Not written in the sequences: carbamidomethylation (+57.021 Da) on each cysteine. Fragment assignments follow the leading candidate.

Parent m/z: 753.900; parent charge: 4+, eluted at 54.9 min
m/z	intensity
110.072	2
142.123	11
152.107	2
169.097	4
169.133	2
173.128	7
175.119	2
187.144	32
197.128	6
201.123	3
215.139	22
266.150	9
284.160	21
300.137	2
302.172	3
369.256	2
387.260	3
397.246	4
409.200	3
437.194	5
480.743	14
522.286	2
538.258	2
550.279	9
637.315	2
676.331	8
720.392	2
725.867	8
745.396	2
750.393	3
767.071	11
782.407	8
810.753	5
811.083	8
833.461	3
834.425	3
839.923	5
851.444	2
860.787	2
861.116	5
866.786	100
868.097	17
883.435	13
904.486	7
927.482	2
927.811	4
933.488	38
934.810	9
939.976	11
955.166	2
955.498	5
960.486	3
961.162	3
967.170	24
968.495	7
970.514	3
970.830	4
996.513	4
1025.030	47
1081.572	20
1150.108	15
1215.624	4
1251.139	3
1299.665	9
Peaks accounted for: {"175.119": "y1 +R", "960.486": "y7", "480.743": "y7 2+", "538.258": "y8 2+ +D", "676.331": "y10 2+ +YL", "725.867": "y11 2+ +V", "782.407": "y12 2+ +L", "839.923": "y13 2+ +D", "883.435": "y14 2+ +S", "939.976": "y15 2+ +L", "996.513": "y16 2+ +L", "1025.030": "y17 2+ +G", "1081.572": "y18 2+ +L", "1150.108": "y19 2+ +H", "767.071": "y19 3+", "1215.624": "y20 2+ +M", "810.753": "y20 3+", "1251.139": "y21 2+ +A", "834.425": "y21 3+", "1299.665": "y22 2+ +P", "866.786": "y22 3+", "904.486": "y23 3+ +L", "933.488": "y24 3+ +S", "967.170": "y25 3+ +T", "215.139": "b2 +IT", "302.172": "b3 +S", "851.444": "b8", "197.128": "b2-H2O", "284.160": "b3-H2O", "397.246": "b4-H2O", "187.144": "a2", "169.097": "int PA", "173.128": "int SL-CO", "201.123": "int SL", "300.137": "int PAM", "437.194": "int PAMH", "550.279": "int PAMHL", "110.072": "immonium H", "811.083": "y20 3+ iso1"}
Best match: ITSLPAMHLGLLSDLVYLDCQNNRIR
How sure: 99%
Also possible: n/a
Bonds covered: 19 of 25
Precursor neutral mass: 3011.571 Da

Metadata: Recorded for this sample: run type: standard. These are HCD spectra. Source: synthetic peptides.